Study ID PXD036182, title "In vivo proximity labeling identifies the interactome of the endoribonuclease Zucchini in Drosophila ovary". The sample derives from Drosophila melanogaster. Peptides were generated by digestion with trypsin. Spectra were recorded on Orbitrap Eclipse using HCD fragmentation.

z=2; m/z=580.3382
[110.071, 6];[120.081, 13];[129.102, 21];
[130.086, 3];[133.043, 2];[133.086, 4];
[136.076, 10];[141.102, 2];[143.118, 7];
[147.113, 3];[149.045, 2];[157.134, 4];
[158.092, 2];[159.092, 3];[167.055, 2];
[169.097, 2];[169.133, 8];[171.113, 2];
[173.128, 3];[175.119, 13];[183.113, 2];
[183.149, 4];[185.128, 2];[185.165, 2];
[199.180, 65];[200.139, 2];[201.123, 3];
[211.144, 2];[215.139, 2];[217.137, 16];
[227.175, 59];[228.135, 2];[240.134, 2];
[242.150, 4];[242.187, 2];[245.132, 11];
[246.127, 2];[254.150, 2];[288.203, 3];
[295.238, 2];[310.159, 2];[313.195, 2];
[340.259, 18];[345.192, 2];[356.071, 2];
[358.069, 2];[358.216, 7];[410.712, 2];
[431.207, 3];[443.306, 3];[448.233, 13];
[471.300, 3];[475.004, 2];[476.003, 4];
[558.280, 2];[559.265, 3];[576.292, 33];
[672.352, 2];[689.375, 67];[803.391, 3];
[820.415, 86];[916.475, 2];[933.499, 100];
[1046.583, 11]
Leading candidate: LLLMLQC[Carbamidomethyl]IR
How sure: firm
Calculated mass: 1158.6617 Da | Mass error: +0.1 ppm | Explained intensity: 79% | Protein's organism: Drosophila melanogaster | Stretches of unproven order: none
Marked peaks: y1 +R = 175.119, y2 +I = 288.203, y3 +C[Carbamidomethyl] = 448.233, y4 +Q = 576.292, y5 +L = 689.375, y5++ = 345.192, y6 +M = 820.415, y6++ = 410.712, y7 +L = 933.499, y8 +L = 1046.583, b2 +LL = 227.175, b3 +L = 340.259, b4 +M = 471.300, y1-NH3 = 158.092, y3-NH3 = 431.207, y4-H2O = 558.280, y4-NH3 = 559.265, y5-NH3 = 672.352, y6-NH3 = 803.391, y7-NH3 = 916.475, a2 = 199.180, a4 = 443.306, internal-LM-CO = 217.137, internal-LQ = 242.150, internal-LM = 245.132, internal-LLM = 358.216, immonium C(cam) = 133.043